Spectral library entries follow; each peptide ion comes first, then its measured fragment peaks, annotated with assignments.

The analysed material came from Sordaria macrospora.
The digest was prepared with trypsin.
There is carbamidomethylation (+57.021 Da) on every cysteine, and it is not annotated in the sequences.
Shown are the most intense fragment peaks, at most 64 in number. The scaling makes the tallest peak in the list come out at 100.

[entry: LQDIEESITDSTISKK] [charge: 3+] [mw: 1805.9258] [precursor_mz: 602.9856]
m/z|相対強度|帰属
126.05|16|
129.10|11|y1-H2O
131.12|31|
159.11|59|
167.12|8|
169.10|8|
187.11|33|
195.11|13|
197.61|5|
201.12|38|
208.10|6|
225.12|14|b2-NH3
229.12|21|
240.13|8|
241.08|4|
242.15|28|b2
243.13|5|
244.09|10|
256.13|5|
259.09|11|
301.80|12|
312.15|5|
328.11|8|EES-H2O internal
340.15|7|b3-NH3
343.16|10|
346.12|5|EES internal
352.20|4|
357.18|16|b3
358.16|14|DIE internal
362.24|22|y3
397.70|11|
431.26|11|
475.32|10|y4
486.22|4|
511.25|5|
531.29|13|y10-H2O^2+
556.22|6|
582.29|5|b5-NH3
599.30|5|b5
600.30|12|
604.82|6|y11^2+
608.31|5|
624.34|35|
660.34|13|y12-H2O^2+
663.40|29|y6
669.34|16|y12^2+
697.35|33|
721.40|83|
778.43|30|y7
783.41|18|y14^2+
795.40|5|
797.37|6|b7-H2O
818.45|94|
838.91|4|y15-NH3^2+
879.47|100|y8
915.50|75|
992.56|21|y9
1012.56|75|
1079.59|44|y10
1109.60|23|
1206.65|10|
1208.64|25|y11
1337.67|15|y12
1675.82|9|y15-H2O
Probability: 99%

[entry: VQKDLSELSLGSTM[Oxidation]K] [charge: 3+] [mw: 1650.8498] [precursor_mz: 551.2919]
m/z|相対強度|帰属
117.10|4|
120.08|19|
129.10|37|y1-H2O
130.09|10|y1-NH3
136.08|13|
147.11|14|y1
159.08|5|
171.15|27|
173.13|22|
175.12|17|
183.11|6|
187.07|6|
187.14|20|
199.14|12|
201.12|13|
204.13|7|
211.11|6|b2-NH3
215.14|8|
228.13|14|b2
230.08|5|
230.15|6|y2-CH4SO
294.15|13|y2
319.16|5|
395.19|7|y3
444.24|8|KDLS internal
451.23|6|
475.25|54|y5-CH4SO
482.23|13|y4
513.25|10|
521.24|7|y5-H2O
533.26|5|
539.25|100|y5
546.28|15|
555.27|6|
573.29|18|
586.29|5|
588.33|18|y6-CH4SO
626.33|13|
628.33|9|
641.30|20|
652.33|30|y6
659.35|12|
675.37|44|y7-CH4SO
686.36|8|
689.38|7|
701.34|5|
719.42|16|
724.38|8|
725.39|8|
727.39|13|
739.36|61|y7
773.42|9|
782.40|7|b7-H2O
788.38|12|
797.39|4|
800.41|24|b7
826.45|27|
852.43|14|
887.46|4|
925.52|20|
982.51|9|
988.41|10|
1002.51|12|
1335.70|7|
Probability: 99%

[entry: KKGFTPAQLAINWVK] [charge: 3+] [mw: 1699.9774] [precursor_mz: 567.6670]
m/z|相対強度|帰属
120.08|7|
129.10|15|b2^2+
130.09|7|y1-NH3
141.10|9|PA-CO internal
147.11|14|y1
157.13|7|LA-CO internal
159.08|9|
159.09|5|imm W
169.10|10|PA internal
177.10|4|
185.13|8|LA internal
187.07|6|
197.13|5|
215.14|5|
228.13|5|IN internal
244.17|5|
246.18|6|y2
257.20|4|b2
273.13|3|NW-CO internal
297.16|14|PAQ internal
299.17|9|AIN internal
301.13|6|NW internal
316.20|4|
330.20|5|b6^2+
351.72|7|
356.71|5|b7-H2O^2+
365.72|7|b7^2+
400.20|6|NWV internal
414.21|8|INW internal
415.75|4|
420.74|4|b8-H2O^2+
421.23|4|b8-NH3^2+
429.74|11|b8^2+
432.26|12|y3
457.26|5|
463.78|3|
472.29|4|
485.25|9|AINW internal
488.29|4|
529.28|4|y4-NH3
544.32|7|b5-H2O
546.30|28|y4
562.34|19|b5
570.34|4|y10^2+
583.42|5|
584.32|6|
598.33|4|
633.37|4|
641.37|7|b6-H2O
659.39|42|b6
709.36|3|
712.42|5|b7-H2O
730.42|100|b7
747.45|13|
843.51|52|y7
847.48|4|
858.48|28|b8
892.46|6|
948.53|4|
953.56|14|b9-H2O
954.54|18|b9-NH3
971.57|21|b9
1025.58|4|b10-NH3
1042.61|10|b10
Probability: 99%

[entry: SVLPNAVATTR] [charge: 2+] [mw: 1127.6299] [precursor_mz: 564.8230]
m/z|相対強度|帰属
84.08|1|
86.10|32|imm L/I
87.06|2|imm N
101.07|1|
104.05|14|
110.07|17|
115.09|1|
120.08|3|
126.46|1|
126.48|1|
129.10|2|
136.08|5|
143.12|3|
159.11|26|a2
167.08|1|
175.12|5|y1
184.11|1|PN-CO internal
187.11|47|b2
197.17|2|
212.10|12|PN internal
225.10|1|
246.09|1|
246.16|16|
255.17|3|
283.14|9|PNA internal
300.19|5|b3
337.19|6|
354.21|1|
360.20|1|
361.18|4|
365.18|2|
377.21|3|y3
382.21|4|PNAV internal
415.23|28|y8^2+
448.25|24|y4
467.24|3|
471.77|6|y9^2+
476.21|2|
501.27|4|
547.32|16|y5
588.31|1|
618.36|19|y6
715.38|1|y7-NH3
732.40|23|y7
737.29|1|
743.37|2|
774.40|1|
775.39|3|
785.41|2|
812.42|4|y8-NH3
829.45|100|y8
903.44|1|
942.54|10|y9
Probability: 99%

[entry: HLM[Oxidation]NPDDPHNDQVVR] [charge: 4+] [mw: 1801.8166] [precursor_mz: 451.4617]
m/z|相対強度|帰属
129.10|2|
153.60|4|
158.09|3|y1-NH3
166.06|7|
167.08|2|
175.12|16|y1
185.09|3|PD-CO internal
199.60|4|b3^2+
202.11|11|
207.12|6|
213.09|9|PD internal
223.16|16|a2
224.62|4|
225.10|4|
250.17|2|
251.15|44|b2
257.16|3|y2-NH3
267.62|3|
272.17|2|
274.19|15|y2
301.82|5|
310.10|5|
316.18|23|
328.11|26|PDD internal
334.19|3|b3-CH4SO
373.26|10|y3
380.18|10|b3-H2O
398.19|8|b3
408.10|9|
415.21|4|
425.71|3|y7-NH3^2+
431.20|4|y11^3+
444.23|3|
448.23|4|b4-CH4SO
449.22|5|
464.19|6|DPHN internal
467.21|18|
469.23|26|
473.75|6|y8-H2O^2+
474.24|9|y8-NH3^2+
475.16|3|
484.22|5|
484.30|4|
501.31|17|y4
512.23|30|b4
513.21|16|
588.37|6|
597.78|6|y10^2+
616.34|13|y5
620.31|7|
658.35|3|
674.28|3|
713.36|5|y6-NH3
730.38|60|y6
803.32|3|
867.44|61|y7
877.42|23|
878.40|3|
964.49|100|y8
1068.50|15|
1181.57|10|
1204.53|8|
1238.61|33|
1291.60|15|y11
Probability: 99%